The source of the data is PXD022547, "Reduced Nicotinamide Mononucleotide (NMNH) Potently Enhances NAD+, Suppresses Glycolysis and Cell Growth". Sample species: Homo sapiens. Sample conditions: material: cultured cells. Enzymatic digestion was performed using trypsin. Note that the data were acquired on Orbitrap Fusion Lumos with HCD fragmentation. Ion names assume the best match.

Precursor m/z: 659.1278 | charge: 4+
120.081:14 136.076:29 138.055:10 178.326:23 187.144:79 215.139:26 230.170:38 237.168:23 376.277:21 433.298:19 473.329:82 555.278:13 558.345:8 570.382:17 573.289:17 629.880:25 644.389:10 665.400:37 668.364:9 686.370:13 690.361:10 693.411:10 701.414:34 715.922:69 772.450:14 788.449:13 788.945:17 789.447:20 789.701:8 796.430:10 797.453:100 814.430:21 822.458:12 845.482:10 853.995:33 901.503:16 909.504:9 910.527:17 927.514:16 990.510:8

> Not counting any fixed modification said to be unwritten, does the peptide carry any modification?
Yes - a TMT 6/10/11-plex tag on K14 and a TMT 6/10/11-plex tag on K21.

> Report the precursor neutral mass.
The m/z less the proton mass (1.00728), all multiplied by 4, is 2632.482 Da.

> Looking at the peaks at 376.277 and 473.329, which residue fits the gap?
It works out to 97.052, which fits proline (P) (residue mass 97.053).

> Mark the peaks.
376.28 -> y(1) +K[TMT6plex]; 473.33 -> y(2) +P; 237.17 -> y(2) 2+; 644.39 -> y(4) +GN; 701.41 -> y(5) +G; 772.45 -> y(6) +A; 901.50 -> y(7) +E; 629.88 -> y(8) 2+ +K[TMT6plex]; 665.40 -> y(9) 2+ +A; 715.92 -> y(10) 2+ +T; 797.45 -> y(11) 2+ +Y; 854.00 -> y(12) 2+ +L; 215.14 -> b(2) +TL; 573.29 -> b(6); 686.37 -> b(7) +L; 814.43 -> b(8) +Q; 927.51 -> b(9) +L; 788.45 -> y(11)-H2O 2+; 788.95 -> y(11)-NH3 2+; 845.48 -> y(12)-NH3 2+; 555.28 -> b(6)-H2O; 668.36 -> b(7)-H2O; 909.50 -> b(9)-H2O; 187.14 -> a(2); 558.35 -> int AK[TMT6plex]E; 693.41 -> int YTAK[TMT6plex]; 136.08 -> imm. Y; 230.17 -> cleaved tag; 789.45 -> y(11)-NH3 2+ isotope

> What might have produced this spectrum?
1. TLAESALQLLYTAK[TMT6plex]EAGGNPK[TMT6plex], probability 0.99

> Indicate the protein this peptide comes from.
Talin-1 (TLN1, Q9Y490), residues 1767 to 1787.

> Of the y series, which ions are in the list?
y1, y2, y4, y5, y6, y7, y8, y9, y10, y11 and y12.